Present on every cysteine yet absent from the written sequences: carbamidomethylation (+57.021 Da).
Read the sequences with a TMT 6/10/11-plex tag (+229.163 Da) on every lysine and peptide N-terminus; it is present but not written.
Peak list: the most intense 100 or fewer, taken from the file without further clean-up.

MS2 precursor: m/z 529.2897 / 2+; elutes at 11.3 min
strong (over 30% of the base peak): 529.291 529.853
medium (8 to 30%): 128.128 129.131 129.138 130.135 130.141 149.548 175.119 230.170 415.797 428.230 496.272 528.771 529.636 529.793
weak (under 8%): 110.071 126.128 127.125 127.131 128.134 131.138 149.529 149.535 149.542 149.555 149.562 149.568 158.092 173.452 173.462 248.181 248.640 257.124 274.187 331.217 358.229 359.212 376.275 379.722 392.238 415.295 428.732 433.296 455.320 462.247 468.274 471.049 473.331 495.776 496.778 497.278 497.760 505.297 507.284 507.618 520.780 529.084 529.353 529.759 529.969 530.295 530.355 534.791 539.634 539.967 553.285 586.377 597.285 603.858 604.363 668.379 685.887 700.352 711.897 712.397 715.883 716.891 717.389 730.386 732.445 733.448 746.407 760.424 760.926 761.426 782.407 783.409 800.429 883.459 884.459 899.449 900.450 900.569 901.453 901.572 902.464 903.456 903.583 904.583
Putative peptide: QFPGSHR
Conf.: 90%
Mods: only the fixed ones
Formula: C44[13C]4H73N14[15N]O12
Theoretical neutral mass: 1056.5668 Da
Precursor mass error: -1.8 ppm
Intensity explained: 30%
Bonds covered: 4 of 6
Protein: ER membrane protein complex subunit 2 (EMC2, Q15006)
Measured neutral mass: 1056.565 Da
Order not shown by the fragments: P3-S5
Matched peaks: 110.071 is imm. H, 126.128 is reporter, 127.125 is reporter, 127.131 is reporter, 128.128 is reporter, 128.134 is reporter, 129.131 is reporter, 129.138 is reporter, 130.135 is reporter, 130.141 is reporter, 131.138 is reporter, 158.092 is y(1)-NH3, 175.119 is y(1), 230.170 is intact tag, 358.229 is b(1), 505.297 is b(2), 520.780 is precursor-NH3++, 529.291 is precursor++, 553.285 is y(5), 700.352 is y(6), 746.407 is b(5), 883.459 is b(6)

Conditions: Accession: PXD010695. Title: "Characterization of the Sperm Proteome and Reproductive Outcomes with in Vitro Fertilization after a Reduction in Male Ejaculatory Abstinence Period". The sample was obtained from Homo sapiens. Sample details: material: sperm from semen; clinical group: normal. Digestion: trypsin. Run on Orbitrap Fusion, fragmented with HCD.